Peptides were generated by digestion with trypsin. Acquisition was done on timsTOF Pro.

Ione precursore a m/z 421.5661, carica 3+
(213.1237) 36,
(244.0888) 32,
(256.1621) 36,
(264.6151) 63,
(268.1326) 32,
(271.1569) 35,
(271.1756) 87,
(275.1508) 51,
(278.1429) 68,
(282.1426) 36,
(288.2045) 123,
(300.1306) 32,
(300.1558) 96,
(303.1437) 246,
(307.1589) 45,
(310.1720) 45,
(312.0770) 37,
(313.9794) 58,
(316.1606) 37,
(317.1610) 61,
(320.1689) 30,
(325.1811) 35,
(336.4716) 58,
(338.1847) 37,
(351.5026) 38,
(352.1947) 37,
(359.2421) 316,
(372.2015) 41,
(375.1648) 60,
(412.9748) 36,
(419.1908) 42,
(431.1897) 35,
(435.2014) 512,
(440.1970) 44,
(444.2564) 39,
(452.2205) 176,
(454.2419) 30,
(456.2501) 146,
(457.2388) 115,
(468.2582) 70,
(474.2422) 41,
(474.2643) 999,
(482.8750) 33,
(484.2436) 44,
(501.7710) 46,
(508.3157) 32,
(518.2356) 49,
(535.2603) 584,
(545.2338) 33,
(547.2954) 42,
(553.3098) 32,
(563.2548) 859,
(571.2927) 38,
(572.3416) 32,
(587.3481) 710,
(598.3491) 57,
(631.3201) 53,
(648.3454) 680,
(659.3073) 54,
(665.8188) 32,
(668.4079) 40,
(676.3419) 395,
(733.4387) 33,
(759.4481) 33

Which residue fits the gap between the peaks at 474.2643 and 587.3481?
The difference is 113.0838, which corresponds to leucine or isoleucine (L/I), residue mass 113.0841.

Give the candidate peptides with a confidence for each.
* YRDQILDAIR (very strong, 99%)

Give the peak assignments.
mz,ion
271.1756,y2-NH3+
288.2045,y2+
300.1558,internal LDA
303.1437,b2-NH3+
320.1689,b2+
359.2421,y3+
435.2014,b3+
456.2501,y4-H2O+
457.2388,y4-NH3+
474.2643,y4+
535.2603,a4+
563.2548,b4+
587.3481,y5+
648.3454,a5+
659.3073,b5-NH3+
676.3419,b5+

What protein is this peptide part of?
Glycosyl hydrolase (CCNA_02102, A0A0H3C8Z0), residues 245 to 254.

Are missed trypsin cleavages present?
The count is 1, after R2.

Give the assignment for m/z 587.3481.
Peak at m/z 587.3481, assigned y5+: the last 5 residues (LDAIR), charge 1+.